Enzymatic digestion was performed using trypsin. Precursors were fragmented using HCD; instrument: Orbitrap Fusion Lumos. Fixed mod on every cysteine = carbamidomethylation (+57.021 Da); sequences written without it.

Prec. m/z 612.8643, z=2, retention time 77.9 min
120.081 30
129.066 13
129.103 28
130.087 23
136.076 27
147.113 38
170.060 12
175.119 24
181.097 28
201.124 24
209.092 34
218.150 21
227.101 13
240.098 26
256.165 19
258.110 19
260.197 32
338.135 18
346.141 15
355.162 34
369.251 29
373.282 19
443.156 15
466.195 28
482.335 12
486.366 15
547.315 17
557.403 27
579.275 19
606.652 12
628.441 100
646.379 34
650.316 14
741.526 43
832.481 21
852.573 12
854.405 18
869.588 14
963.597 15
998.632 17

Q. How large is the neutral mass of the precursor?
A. Using (m/z − 1.00728) × 2, the mass is 1223.714 Da.

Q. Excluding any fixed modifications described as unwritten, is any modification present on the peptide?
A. None.

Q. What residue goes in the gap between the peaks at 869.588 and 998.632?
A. The spacing comes out at 129.044. That corresponds to glutamate (E), residue mass 129.043.

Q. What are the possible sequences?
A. EPEQIAALIIK (prob. 99%)

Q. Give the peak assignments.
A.
mz,ion
129.103,y1-18
130.087,y1-17
147.113,y1
209.092,b2-18
227.101,b2
240.098,int EQ-18
256.165,int IAA
258.110,int EQ
260.197,y2
338.135,b3-18
355.162,int PEQ
369.251,int IAAL
373.282,y3
466.195,b4-18
486.366,y4
557.403,y5
579.275,b5-18
628.441,y6
650.316,b6-18
741.526,y7
869.588,y8
998.632,y9

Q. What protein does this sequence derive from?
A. Adenine-specific DNA methylase containing a Zn-ribbon-like protein (Moth_2281, Q2RG71), residues 643 to 653; number of other genes with the same peptide: 1.

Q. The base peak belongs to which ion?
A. The peak at m/z 628.441 is the ion y6, which here means the last 6 residues (AALIIK), charge 1+.

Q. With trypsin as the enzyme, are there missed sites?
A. No.